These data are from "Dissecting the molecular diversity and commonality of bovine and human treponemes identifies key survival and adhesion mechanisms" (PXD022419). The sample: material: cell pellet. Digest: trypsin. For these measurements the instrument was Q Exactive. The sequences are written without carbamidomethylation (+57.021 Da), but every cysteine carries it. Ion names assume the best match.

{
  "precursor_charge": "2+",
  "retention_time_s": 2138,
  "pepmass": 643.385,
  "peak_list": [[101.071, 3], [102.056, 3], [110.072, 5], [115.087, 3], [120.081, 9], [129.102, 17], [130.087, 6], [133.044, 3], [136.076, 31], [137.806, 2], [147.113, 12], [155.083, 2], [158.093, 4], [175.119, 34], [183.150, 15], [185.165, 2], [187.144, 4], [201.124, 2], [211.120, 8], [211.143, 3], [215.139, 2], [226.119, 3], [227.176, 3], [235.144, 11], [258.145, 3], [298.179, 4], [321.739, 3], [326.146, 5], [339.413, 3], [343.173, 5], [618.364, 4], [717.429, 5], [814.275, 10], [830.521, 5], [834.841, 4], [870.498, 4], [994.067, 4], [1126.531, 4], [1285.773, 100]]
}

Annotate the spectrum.
175.119 y1 | 618.364 y5 | 717.429 y6 | 830.521 y7 | 343.173 b3 | 870.498 b8 | 158.093 y1-NH3 | 211.120 b2-NH3 | 326.146 b3-NH3 | 101.071 Imm-Q

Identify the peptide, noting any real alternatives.
ARDILVTTIQR
Probability: 0.99

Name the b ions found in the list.
b3 and b8.

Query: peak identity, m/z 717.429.
Peak at m/z 717.429, assigned y6: the last 6 residues (VTTIQR), charge 1+.